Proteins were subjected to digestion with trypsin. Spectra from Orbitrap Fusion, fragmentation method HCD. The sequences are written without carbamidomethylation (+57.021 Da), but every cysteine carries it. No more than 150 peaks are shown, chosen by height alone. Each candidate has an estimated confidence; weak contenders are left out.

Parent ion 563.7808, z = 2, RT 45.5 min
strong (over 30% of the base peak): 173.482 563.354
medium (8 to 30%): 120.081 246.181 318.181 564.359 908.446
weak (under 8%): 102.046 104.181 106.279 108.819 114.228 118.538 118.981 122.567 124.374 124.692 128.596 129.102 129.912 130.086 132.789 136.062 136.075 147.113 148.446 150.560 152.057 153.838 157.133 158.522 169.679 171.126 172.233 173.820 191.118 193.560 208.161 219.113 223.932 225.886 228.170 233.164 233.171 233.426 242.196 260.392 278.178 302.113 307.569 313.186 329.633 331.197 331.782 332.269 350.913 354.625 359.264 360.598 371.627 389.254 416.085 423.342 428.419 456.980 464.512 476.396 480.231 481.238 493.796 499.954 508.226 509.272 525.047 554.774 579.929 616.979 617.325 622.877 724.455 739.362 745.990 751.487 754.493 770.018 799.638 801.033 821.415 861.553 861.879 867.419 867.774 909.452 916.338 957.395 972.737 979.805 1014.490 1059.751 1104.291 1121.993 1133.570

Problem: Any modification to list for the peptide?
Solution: Nope.

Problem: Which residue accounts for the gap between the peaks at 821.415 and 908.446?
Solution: gap=87.031; residue=serine (S); residue mass=87.032

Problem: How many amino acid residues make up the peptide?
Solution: Length: 11 residues.

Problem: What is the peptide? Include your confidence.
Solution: FASGFTGQPSK
ID confidence: 0.99

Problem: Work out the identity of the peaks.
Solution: imm(F) at 120.081 | y9 at 908.446 | y3 at 331.197 | y1 at 147.113 | y6 at 617.325 | a2 at 191.118 | y1-H2O at 129.102 | parent-H2O(2+) at 554.774 | y9 M+1 at 909.452 | y8 at 821.415 | y3-H2O at 313.186 | b2 at 219.113 | y1-NH3 at 130.086

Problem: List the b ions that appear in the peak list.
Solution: b2.